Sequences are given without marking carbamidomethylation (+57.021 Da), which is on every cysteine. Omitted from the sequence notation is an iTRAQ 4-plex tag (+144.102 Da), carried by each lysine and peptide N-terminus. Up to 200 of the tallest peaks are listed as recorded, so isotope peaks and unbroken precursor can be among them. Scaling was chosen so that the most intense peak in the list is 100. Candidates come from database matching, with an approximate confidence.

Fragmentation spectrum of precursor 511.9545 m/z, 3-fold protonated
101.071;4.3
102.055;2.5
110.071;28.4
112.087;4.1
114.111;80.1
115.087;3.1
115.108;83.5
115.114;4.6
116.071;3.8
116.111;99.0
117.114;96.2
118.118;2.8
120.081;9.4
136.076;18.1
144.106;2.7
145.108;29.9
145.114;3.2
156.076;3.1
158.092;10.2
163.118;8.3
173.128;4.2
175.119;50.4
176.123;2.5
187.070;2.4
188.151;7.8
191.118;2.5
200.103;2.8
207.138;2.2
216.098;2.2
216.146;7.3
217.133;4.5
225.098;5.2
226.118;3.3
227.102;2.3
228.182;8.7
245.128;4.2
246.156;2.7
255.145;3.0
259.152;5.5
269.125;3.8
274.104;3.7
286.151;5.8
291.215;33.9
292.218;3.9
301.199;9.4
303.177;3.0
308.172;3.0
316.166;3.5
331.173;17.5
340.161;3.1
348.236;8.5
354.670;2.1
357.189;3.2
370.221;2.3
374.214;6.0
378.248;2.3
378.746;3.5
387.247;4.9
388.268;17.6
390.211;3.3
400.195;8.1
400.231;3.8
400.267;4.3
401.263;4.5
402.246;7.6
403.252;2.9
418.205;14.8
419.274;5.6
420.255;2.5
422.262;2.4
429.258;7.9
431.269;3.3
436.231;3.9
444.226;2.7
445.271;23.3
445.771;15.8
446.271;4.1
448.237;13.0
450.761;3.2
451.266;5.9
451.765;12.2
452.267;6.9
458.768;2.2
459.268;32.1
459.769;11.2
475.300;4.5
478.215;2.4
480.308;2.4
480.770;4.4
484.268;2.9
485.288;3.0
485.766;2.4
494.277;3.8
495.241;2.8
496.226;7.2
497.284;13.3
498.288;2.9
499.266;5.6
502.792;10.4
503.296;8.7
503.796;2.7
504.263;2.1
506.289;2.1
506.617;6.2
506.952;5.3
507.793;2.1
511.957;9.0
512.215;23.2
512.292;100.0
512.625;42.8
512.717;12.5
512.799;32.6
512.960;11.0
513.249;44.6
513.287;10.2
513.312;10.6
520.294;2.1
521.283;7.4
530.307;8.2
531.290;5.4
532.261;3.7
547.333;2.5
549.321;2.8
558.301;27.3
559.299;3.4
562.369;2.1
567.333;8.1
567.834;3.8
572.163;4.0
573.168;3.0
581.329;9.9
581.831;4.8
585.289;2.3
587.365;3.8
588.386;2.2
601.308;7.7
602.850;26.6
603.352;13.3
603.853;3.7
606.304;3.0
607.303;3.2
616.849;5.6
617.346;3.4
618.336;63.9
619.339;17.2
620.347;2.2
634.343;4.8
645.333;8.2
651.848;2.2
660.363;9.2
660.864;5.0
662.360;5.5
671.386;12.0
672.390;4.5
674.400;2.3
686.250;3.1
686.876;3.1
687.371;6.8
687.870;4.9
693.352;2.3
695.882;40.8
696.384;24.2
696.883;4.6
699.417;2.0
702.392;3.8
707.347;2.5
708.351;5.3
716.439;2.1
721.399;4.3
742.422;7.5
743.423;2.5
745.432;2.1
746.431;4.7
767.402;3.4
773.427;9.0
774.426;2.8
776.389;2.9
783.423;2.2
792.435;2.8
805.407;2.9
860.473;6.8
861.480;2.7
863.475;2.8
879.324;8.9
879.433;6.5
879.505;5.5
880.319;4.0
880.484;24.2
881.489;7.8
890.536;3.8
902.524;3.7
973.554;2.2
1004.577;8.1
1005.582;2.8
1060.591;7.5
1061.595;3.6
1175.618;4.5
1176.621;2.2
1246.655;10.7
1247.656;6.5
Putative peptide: GVQELAASSQQK
Certainty: fairly high
Modified residues: only the fixed ones
Calculated mass: 1532.8402 Da
Precursor mass error: +1.0 ppm
Bond coverage: 9 of 11
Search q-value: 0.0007
Protein: Calcium-binding and coiled-coil domain-containing protein 1 (Calcoco1, Q8CGU1)
Protein positions: 347-358
Measured neutral mass: 1532.842 Da
Stretches of unproven order: G1-V2
Marked peaks:
imm(Q) 101.071
imm(E) 102.055
reporter ion 114.111
reporter ion 115.108
reporter ion 115.114
reporter ion 116.111
reporter ion 117.114
reporter ion+i 118.118
whole tag 145.108
y1 291.215
y1+i 292.218
b2 301.199
a3 401.263
y2-17 402.246
y2-17+i 403.252
y2 419.274
b3 429.258
parent(3+) 511.957
y3-17 530.307
y3 547.333
b4 558.301
b4+i 559.299
b5 671.386
b5+i 672.390
y5 721.399
b6 742.422
b6+i 743.423
y6 792.435
y7 863.475

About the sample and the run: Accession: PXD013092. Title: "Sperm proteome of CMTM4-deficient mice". Sample species: Mus musculus. Conditions of this sample: material: sperm; itraq mix: Cmtm4 knockout and wild type. Digested with trypsin. Spectra from Q Exactive.